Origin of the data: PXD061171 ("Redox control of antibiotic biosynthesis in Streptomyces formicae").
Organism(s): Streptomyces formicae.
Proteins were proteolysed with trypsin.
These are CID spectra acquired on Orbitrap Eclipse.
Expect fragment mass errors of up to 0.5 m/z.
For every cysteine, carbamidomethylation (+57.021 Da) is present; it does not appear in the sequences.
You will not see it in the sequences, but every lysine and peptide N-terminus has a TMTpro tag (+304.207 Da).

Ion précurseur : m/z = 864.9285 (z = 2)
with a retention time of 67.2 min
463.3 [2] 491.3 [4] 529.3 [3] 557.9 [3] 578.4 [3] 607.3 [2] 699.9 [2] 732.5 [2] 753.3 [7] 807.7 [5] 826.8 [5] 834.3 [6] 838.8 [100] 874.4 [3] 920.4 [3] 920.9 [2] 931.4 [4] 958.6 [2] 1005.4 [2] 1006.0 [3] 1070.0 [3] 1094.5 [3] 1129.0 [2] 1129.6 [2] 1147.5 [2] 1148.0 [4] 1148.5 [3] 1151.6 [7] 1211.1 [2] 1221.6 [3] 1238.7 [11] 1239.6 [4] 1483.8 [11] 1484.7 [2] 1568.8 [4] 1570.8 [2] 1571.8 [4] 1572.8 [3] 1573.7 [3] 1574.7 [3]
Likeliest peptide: WSPSASTAEFDAR
Estimated confidence: 90%
Mods: only the fixed ones
Calculated mass: 1727.8440 Da
Precursor error: -0.9 ppm
Intensity explained: 19%
Taxon: Streptomyces formicae
Residues the ladder does not order: P3-S6, T7-E9, F10-D11, A12-R13
Peaks accounted for:
463.3,a1
578.4,b2
920.4,b6
1151.6,y11
1221.6,b9
1238.7,y12
1239.6,y12 M+1
1483.8,b11
1484.7,b11 M+1